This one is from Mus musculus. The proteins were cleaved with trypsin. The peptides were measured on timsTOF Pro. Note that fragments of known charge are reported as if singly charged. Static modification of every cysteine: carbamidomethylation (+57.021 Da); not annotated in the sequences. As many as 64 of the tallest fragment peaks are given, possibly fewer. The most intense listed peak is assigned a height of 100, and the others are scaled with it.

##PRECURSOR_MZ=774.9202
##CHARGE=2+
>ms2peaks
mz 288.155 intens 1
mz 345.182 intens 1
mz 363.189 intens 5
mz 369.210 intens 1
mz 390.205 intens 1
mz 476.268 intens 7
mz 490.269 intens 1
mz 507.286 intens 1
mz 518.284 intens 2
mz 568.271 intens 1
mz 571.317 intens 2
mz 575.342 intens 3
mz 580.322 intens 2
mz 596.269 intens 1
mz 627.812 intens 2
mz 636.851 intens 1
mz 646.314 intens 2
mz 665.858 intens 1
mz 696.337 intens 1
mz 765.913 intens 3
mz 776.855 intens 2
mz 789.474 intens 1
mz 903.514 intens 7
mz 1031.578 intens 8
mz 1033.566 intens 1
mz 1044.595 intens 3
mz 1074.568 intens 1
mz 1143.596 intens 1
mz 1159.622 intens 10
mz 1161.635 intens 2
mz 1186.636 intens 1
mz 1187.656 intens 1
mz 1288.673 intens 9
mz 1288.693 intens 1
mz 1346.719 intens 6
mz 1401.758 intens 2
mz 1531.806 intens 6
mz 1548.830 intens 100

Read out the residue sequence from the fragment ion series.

At charge 2+, a precursor m/z of 774.9202 gives a neutral mass of 1547.826 Da.

y series, reading in from the C-terminus, initial value water plus a proton (19.018):
y ion 363.189: +344.171 = a gap, left open
y ion 476.268: +113.079 = L/I
y ion 575.342: +99.074 = V
y ion 789.474: +214.132 = a gap that could be L/I + T
y ion 903.514: +114.040 = N
y ion 1031.578: +128.064 = Q
y ion 1159.622: +128.044 = Q
y ion 1288.673: +129.051 = E
y ion 1401.758: +113.085 = L/I
What is left from the last y ion to MH+: 147.08 = F

Here is the b series, read from the N-terminus and starting from a proton (1.007):
b ion 390.205: +389.198 = a gap, left open
b ion 646.314: +256.109 = possibly Q + Q
b ion 1186.636: +540.322 = a gap, left open
From the last b ion up to MH+ less water: 344.19 = a gap, left open

These singly charged ions give only part of the sequence: FLEQQN[gap 214.132]VL[gap 344.171]. Any L could be I.

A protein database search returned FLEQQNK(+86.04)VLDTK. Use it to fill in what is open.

K(+86.04) weighs 214.132, for the gap of 214.132.
DTK weighs 344.170, for the gap of 344.171.
The whole peptide comes to 1547.820 Da, against 1547.826 measured.

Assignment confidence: 90%
Peak identities:
mz,ion
1548.830,p
1159.622,y9
1288.673,y10
1031.578,y8
903.514,y7
476.268,y4
363.189,y3
765.913,p-H2O++
575.342,y5
571.317,y9-H2O++
646.314,b5
580.322,y9++
1401.758,y11
507.286,y8-H2O++
345.182,y3-H2O
1186.636,b9
390.205,b3
789.474,y6